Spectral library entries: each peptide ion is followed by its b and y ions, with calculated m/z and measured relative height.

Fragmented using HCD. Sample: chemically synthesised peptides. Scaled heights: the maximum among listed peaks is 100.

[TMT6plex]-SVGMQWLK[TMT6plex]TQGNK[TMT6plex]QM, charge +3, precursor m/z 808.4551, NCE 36
317.202	64	b1
416.271	50	b2
473.292	36	b3
604.333	41	b4
635.375	27	y3
694.910	59	b8++
696.905	36	y8++
732.391	95	b5
745.434	32	b9++
749.418	36	y4
753.447	41	y9++
806.439	73	y5
809.463	100	b10++
918.471	50	b6
934.498	27	y6
1004.547	32	y13++
1031.555	41	b7
1035.545	55	y7

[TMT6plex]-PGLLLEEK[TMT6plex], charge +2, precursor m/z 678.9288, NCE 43
327.223	3	b1
376.276	59	y1
384.244	60	b2
487.310	7	y6++
497.328	100	b3
505.318	50	y2
610.413	82	b4
634.361	40	y3
723.497	34	b5
747.445	44	y4
852.539	31	b6
860.529	29	y5
973.613	8	y6
981.582	13	b7
1030.635	10	y7

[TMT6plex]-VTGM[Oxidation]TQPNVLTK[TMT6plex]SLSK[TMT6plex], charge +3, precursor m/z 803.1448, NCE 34
329.239	88	b1
376.276	100	y1
430.286	47	b2
463.308	50	y2
487.308	33	b3
510.845	23	y5++
561.368	37	y6++
576.392	26	y3
617.910	31	y7++
634.343	18	b4
663.424	58	y4
667.445	8	y8++
724.466	6	y9++
735.391	15	b5
772.992	87	y10++
837.022	36	y11++
863.449	32	b6
887.546	22	y12++
916.521	6	b13++
1020.682	22	y5
1040.098	9	y15++
1074.545	9	b8
1121.729	42	y6
1234.813	38	y7
1544.978	48	y10

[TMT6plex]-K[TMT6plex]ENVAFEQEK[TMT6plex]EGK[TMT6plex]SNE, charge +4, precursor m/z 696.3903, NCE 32
148.060	4	y1
294.218	15	b1++
358.739	63	b2++
415.760	85	b3++
465.295	80	b4++
500.813	100	b5++
574.347	41	b6++
587.428	4	b1
625.361	54	y7++
631.035	22	b10+++
638.869	52	b7++
674.049	37	b11+++
689.883	20	y8++
693.056	4	b12+++
702.898	22	b8++
706.393	7	y4
716.471	4	b2
753.912	30	y9++
763.415	37	y5
767.419	26	b9++
818.433	20	y10++
830.514	4	b3
891.967	37	y11++
892.457	48	y6
927.486	41	y12++
929.582	4	b4
946.048	2	b10++
977.020	11	y13++
1000.619	7	b5
1010.570	4	b11++
1034.042	11	y14++

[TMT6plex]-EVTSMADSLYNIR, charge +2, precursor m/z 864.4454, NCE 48
175.119	68	y1
288.203	14	y2
359.213	100	b1
402.246	8	y3
458.281	35	b2
559.329	25	b3
565.309	5	y4
646.361	44	b4
678.393	4	y5
765.425	36	y6
777.401	23	b5
848.439	10	b6
963.465	32	b7
1050.497	13	b8

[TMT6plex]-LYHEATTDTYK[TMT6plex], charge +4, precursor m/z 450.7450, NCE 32
270.173	7	y2++
322.192	16	b3++
376.276	100	y1
386.713	23	b4++
422.232	22	b5++
472.756	16	b6++
506.318	22	b2
514.777	3	y7++
523.279	4	b7++
539.339	40	y2
580.793	34	b8++
631.317	8	b9++
640.387	4	y3
643.377	4	b3
772.419	3	b4

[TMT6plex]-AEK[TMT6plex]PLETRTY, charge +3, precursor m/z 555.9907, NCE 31
394.258	14	b3++
499.326	14	b5++
540.278	43	y4
563.847	100	b6++

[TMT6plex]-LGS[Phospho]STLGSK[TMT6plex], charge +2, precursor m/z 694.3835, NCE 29
343.254	78	b1
376.276	57	y1
400.276	44	b2
463.308	32	y2
520.329	97	y3
567.274	7	b3
633.413	59	y4
734.461	32	y5
755.354	4	b5
821.493	100	y6
868.438	4	b6
1045.513	7	y8

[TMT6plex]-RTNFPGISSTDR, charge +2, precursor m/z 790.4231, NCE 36
175.119	100	y1
290.146	3	y2
386.271	10	b1
478.226	3	y4
508.298	3	b7++
551.814	5	b8++
601.362	6	b3
703.367	26	b11++
748.430	8	b4
832.416	17	y8
902.505	3	b6
979.484	8	y9
1093.527	5	y10
1194.575	24	y11
1290.700	5	b10
1405.727	43	b11

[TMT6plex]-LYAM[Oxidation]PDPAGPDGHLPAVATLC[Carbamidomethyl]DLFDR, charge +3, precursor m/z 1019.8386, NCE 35
175.119	14	y1
343.254	9	b1
437.214	2	y3
506.318	8	b2
520.247	2	y8++
550.298	16	y4
577.355	13	b3
665.325	2	y5
724.390	16	b4
784.374	13	b13++
825.356	3	y6
840.916	3	b14++
936.470	30	b6
938.440	4	y7
948.967	1	y17++
977.478	2	y18++
1039.488	6	y8
1061.523	7	y20++
1104.560	10	b8
1110.525	11	y9
1161.581	7	b9
1167.563	1	y22++
1209.593	6	y10
1280.630	6	y11
1373.661	3	b11
1377.683	100	y12
1430.682	6	b12
1490.767	12	y13
1627.826	1	y14
1684.848	2	y15

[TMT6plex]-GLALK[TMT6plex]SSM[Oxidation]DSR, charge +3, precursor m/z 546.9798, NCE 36
175.119	9	y1
262.151	100	y2
287.192	3	b1
377.178	1	y3
400.276	4	b2
471.331	12	b5++
514.847	5	b6++
558.363	6	b7++
584.397	3	b4
631.881	2	b8++
689.394	16	b9++
732.910	2	b10++